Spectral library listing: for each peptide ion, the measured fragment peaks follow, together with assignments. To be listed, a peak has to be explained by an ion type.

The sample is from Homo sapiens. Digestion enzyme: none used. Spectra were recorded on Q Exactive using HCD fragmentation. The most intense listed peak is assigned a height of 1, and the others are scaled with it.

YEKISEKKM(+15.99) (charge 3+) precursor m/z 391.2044
<pre>
136.076(1.000) immonium Y
86.097(0.532) immonium L/I
84.081(0.293) immonium K-NH3
440.252(0.250) y7++
504.773(0.248) y8++
495.769(0.230) y8-H2O++
638.317(0.156) y5+
265.118(0.147) a2+
369.873(0.142) p-CH4SO+++
751.401(0.116) y6+
385.530(0.104) p-NH3+++
102.055(0.092) immonium E
166.053(0.085) y1+
</pre>
Estimated probability: 0.99